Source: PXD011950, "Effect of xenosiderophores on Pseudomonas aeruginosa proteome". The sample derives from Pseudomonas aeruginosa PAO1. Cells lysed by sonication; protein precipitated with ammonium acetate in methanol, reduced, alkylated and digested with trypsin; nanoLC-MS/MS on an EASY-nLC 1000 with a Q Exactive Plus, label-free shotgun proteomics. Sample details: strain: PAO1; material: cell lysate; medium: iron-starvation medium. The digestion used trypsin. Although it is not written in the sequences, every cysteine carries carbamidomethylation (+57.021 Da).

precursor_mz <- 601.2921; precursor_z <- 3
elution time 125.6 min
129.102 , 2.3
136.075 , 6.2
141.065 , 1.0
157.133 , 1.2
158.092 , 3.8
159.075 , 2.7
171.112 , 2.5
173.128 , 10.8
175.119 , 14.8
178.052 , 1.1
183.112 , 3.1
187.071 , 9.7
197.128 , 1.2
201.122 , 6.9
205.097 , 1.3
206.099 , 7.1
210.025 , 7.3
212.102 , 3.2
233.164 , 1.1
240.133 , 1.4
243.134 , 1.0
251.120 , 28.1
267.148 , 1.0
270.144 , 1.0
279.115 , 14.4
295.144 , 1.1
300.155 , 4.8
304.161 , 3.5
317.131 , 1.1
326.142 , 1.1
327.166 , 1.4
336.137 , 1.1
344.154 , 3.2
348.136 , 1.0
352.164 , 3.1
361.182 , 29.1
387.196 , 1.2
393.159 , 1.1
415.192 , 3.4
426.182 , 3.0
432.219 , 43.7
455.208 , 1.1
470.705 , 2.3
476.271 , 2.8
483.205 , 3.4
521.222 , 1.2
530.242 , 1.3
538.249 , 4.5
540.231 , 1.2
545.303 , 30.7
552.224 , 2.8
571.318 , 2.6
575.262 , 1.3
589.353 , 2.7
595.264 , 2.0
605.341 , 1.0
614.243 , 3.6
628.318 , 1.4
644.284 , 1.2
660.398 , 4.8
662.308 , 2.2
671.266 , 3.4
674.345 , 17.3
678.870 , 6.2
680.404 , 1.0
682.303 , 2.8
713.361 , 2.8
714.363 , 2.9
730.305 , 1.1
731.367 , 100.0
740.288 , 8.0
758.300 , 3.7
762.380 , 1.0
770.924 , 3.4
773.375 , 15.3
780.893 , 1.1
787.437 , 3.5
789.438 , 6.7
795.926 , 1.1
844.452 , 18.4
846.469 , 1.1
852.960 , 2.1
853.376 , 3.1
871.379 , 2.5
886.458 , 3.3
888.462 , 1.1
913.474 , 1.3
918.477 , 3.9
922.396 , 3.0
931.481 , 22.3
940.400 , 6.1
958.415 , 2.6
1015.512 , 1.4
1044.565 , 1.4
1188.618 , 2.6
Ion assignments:
y_1-NH3+: 158.092
GE-CO internal: 159.075
LG internal: 171.112
SL-CO internal: 173.128
y_1+: 175.119
SL-H2O internal: 183.112
GE internal: 187.071
SL internal: 201.122
FG internal: 205.097
EL internal: 243.134
a_2+: 251.120
FF-CO internal: 267.148
b_2+: 279.115
FF internal: 295.144
LGE internal: 300.155
y_2+: 304.161
FGM internal: 336.137
y_3-NH3+: 344.154
FFG internal: 352.164
y_3+: 361.182
FGMG internal: 393.159
y_4-NH3+: 415.192
b_3+: 426.182
y_4+: 432.219
a_4+: 455.208
b_4+: 483.205
y_5+: 545.303
b_5+: 614.243
b_6+: 671.266
y_6+: 674.345
y_7-H2O+: 713.361
a_7+: 730.305
y_7+: 731.367
b_7-H2O+: 740.288
b_7+: 758.300
y_15++: 762.380
y_8+: 844.452
b_8-H2O+: 853.376
b_8+: 871.379
y_9-H2O+: 913.474
y_9+: 931.481
b_9-H2O+: 940.400
b_9+: 958.415
y_10+: 1044.565
y_12+: 1188.618
Likeliest peptide: MFFGMGSLSLGELAGER
Estimated confidence: 0.99
PTMs: none
Chemical formula: C79H124N20O24S2
Calculated monoisotopic mass: 1800.8539 Da
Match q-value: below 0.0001
Protein's organism: Pseudomonas aeruginosa
Residues whose order the peaks leave open: M1-F2
Looks chimeric with: ARETISDLEEALDTLK/3 at m/z 601.98, with y_4+ 476.271, b_5+ 571.318, y_5+ 589.353, b_7+ 773.375, y_7+ 789.438, b_8+ 886.458, y_8+ 918.477